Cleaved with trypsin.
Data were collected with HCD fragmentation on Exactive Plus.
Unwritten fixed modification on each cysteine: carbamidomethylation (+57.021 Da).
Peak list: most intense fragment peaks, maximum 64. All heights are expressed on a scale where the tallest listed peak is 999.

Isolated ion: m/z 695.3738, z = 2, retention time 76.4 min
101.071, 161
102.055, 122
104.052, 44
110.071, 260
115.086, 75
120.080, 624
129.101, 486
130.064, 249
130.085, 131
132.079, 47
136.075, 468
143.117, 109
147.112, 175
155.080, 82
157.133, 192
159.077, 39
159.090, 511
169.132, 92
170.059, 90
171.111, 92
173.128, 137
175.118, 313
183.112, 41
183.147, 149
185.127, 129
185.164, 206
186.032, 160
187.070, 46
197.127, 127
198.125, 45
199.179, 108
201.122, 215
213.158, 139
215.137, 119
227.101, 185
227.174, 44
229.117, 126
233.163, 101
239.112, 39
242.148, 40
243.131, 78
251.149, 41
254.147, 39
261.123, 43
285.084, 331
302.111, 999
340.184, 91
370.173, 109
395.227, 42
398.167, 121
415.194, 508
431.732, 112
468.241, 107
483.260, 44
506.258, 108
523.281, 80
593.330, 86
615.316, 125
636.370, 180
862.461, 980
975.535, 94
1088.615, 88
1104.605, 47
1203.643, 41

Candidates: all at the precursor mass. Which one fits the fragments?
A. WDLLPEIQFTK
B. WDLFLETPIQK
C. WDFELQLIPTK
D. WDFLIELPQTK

A - WDLLPEIQFTK.

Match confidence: firm, 99%
Peak annotations:
mz,ion
101.07,Imm-Q
102.06,Imm-E
120.08,Imm-F
129.10,y1-18
130.09,y1-17
147.11,y1
159.09,Imm-W
199.18,int. LL-28
201.12,int. DL-28
215.14,int. EI-28
227.10,int. PE
227.17,int. LL
229.12,int. DL
242.15,int. IQ
243.13,int. EI
302.11,b2
340.18,int. LPE
395.23,y3
415.19,b3
431.73,y7^2
468.24,int. PEIQ
506.26,y4-17
523.28,y4
593.33,y10-18^2
636.37,y5
862.46,y7
975.54,y8
1088.62,y9
1203.64,y10